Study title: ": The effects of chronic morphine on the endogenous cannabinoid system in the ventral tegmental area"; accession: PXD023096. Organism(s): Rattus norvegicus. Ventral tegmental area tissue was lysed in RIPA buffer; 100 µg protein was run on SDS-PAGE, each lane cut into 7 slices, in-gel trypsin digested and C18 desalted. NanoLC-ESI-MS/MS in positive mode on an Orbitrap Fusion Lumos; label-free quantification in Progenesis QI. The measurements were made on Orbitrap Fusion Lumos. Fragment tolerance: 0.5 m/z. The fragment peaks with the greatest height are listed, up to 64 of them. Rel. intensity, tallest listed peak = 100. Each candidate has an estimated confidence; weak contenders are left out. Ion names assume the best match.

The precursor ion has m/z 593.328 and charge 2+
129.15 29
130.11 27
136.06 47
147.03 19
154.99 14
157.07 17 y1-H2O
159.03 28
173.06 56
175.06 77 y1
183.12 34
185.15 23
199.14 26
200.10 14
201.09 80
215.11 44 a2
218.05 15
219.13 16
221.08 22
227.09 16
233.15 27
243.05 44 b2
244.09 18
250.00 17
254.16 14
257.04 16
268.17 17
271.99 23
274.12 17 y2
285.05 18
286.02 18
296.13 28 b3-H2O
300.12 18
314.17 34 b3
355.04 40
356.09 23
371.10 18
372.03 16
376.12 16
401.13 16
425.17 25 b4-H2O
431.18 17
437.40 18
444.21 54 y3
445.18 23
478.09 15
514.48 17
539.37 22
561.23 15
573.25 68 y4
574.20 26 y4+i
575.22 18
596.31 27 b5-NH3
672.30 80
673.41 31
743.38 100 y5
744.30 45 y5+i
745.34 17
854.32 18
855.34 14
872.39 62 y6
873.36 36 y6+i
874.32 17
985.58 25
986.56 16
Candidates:
  LEAEK[Acetyl]EK[Acetyl]VR (prob. 99%)
Elemental formula: C51H88N14O18; Order not shown by the fragments: L1-E2